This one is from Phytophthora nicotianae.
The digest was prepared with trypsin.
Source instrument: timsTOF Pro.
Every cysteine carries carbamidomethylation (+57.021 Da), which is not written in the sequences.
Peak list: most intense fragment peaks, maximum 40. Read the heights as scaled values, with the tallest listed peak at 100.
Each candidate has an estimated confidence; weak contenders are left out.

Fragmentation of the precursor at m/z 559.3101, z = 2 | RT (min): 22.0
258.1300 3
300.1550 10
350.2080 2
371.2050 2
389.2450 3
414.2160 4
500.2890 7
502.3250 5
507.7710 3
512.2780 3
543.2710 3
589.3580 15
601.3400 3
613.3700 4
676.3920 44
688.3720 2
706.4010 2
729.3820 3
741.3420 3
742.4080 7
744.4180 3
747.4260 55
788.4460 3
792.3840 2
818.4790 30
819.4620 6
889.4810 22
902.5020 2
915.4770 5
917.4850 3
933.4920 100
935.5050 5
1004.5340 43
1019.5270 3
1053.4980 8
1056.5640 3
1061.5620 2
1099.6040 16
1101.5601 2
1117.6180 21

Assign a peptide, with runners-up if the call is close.
1) LADAASSILEK (very strong)

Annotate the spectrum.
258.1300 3 ?
300.1550 10 b3
350.2080 2 ?
371.2050 2 ?
389.2450 3 y3
414.2160 4 ?
500.2890 7 ?
502.3250 5 y4
507.7710 3 ?
512.2780 3 ?
543.2710 3 ?
589.3580 15 y5
601.3400 3 ?
613.3700 4 ?
676.3920 44 y6
688.3720 2 ?
706.4010 2 ?
729.3820 3 b8
741.3420 3 ?
742.4080 7 ?
744.4180 3 ?
747.4260 55 y7
788.4460 3 ?
792.3840 2 ?
818.4790 30 ?
819.4620 6 ?
889.4810 22 ?
902.5020 2 ?
915.4770 5 y9-H2O
917.4850 3 ?
933.4920 100 y9
935.5050 5 ?
1004.5340 43 y10
1019.5270 3 ?
1053.4980 8 ?
1056.5640 3 ?
1061.5620 2 ?
1099.6040 16 ?
1101.5601 2 ?
1117.6180 21 prec

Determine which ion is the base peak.
m/z 933.4920 is assigned as y9, that is, the last 9 residues (DAASSILEK), charge 1+.

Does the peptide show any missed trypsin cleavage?
No missed cleavages.

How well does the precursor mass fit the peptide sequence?
Calculated m/z 559.3086 implies an error of +2.7 ppm.

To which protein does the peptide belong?
FYVE-type domain-containing protein (L916_10662, W2IWE7), residues 710 to 720; it is shared, with other genes numbering 4.